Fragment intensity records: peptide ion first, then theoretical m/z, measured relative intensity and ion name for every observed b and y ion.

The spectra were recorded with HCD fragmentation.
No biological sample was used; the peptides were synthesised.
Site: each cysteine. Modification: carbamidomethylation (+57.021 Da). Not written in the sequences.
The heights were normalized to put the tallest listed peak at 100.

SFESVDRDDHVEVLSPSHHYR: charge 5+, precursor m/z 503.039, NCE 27
175.119	18	y1
235.108	65	b2
238.124	29	y3^2+
306.654	35	y4^2+
338.182	18	y2
398.696	29	y6^2+
441.898	6	y11^3+
442.212	47	y7^2+
475.241	71	y3
487.585	18	y12^3+
498.754	41	y8^2+
525.927	59	y13^3+
548.288	59	y9^2+
612.300	41	y4
612.810	100	y10^2+
616.303	12	y15^3+
662.344	41	y11^2+
708.805	6	b12^2+
716.679	29	y18^3+
796.385	41	y6
883.417	24	y7
996.501	12	y8

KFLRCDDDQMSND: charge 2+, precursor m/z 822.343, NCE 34
134.045	5	y1
248.088	37	y2
276.171	6	b2
335.120	20	y3
389.255	3	b3
410.710	5	b6^2+
466.160	4	y4
468.224	13	b7^2+
525.737	64	b8^2+
545.356	17	b4
589.767	69	b9^2+
655.287	17	b10^2+
698.803	10	b11^2+
705.386	3	b5
755.824	3	b12^2+
820.413	31	b6
935.440	35	b7
1050.467	100	b8
1178.526	44	b9
1255.431	4	y10
1309.566	12	b10
1368.516	5	y11
1396.598	5	b11
1515.584	3	y12

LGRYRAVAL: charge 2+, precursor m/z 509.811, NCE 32
132.102	9	y1
171.113	2	b2
203.139	11	y2
323.693	6	b5^2+
327.214	3	b3
359.211	3	b6^2+
408.746	3	b7^2+
424.759	1	y7^2+
444.264	5	b8^2+
453.269	100	y8^2+
529.346	1	y5
692.409	7	y6

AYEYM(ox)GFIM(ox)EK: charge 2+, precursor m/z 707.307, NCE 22
147.113	9	y1
235.108	100	b2
276.155	17	y2
364.150	65	b3
423.191	55	y3
444.204	9	y7^2+
525.735	32	y8^2+
527.214	17	b4
536.275	34	y4
590.257	39	y9^2+
671.788	27	y10^2+
674.249	23	b5
683.343	13	y5
731.271	4	b6
740.365	85	y6
878.339	9	b7
887.400	52	y7
991.423	11	b8
1050.464	69	y8
1138.458	5	b9
1179.506	44	y9
1267.501	4	b10

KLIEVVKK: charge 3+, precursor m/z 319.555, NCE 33
147.113	74	y1
187.642	9	y3^2+
242.186	17	b2
275.208	100	y2
355.270	22	b3
374.276	57	y3
473.345	22	y4
484.313	9	b4
602.387	52	y5
715.471	13	y6